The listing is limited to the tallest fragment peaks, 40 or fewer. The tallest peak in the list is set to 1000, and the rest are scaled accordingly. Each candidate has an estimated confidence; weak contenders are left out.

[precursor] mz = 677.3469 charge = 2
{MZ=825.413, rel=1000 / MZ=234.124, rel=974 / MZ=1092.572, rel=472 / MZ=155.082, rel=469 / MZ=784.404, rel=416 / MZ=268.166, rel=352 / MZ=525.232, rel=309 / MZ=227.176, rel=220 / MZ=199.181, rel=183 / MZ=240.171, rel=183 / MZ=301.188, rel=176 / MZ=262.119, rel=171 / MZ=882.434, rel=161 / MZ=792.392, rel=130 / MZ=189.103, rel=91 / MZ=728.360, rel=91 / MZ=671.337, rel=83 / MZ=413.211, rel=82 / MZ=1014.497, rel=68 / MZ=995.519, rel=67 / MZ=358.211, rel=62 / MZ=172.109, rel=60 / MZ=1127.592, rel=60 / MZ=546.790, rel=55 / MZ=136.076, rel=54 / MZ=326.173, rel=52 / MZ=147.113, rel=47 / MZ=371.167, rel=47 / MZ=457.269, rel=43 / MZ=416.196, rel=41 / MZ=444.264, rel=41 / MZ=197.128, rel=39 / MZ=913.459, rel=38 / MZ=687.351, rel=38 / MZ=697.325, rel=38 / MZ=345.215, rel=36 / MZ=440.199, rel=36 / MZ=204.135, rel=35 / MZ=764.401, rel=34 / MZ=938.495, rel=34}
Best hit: [Carbamidomethyl]-GFPGLPGPSGEPGK, moderate, 65%
Neutral mass: 1352.679 Da
Annotation:
147.113 → y1
155.082 → int PG
204.135 → y2
234.124 → a2
262.119 → b2
268.166 → int PGL
301.188 → y3
413.211 → y9^2+
416.196 → b4
525.232 → int PGPSGE
546.790 → y12^2+
671.337 → y7
728.360 → y8
825.413 → y9
938.495 → y10
995.519 → y11
1092.572 → y12

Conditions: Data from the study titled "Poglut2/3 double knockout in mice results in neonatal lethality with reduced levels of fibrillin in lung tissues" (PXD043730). The sample originates from Mus musculus. Peptides were produced with trypsin as the protease. Acquisition details: instrument Q Exactive, fragmentation HCD.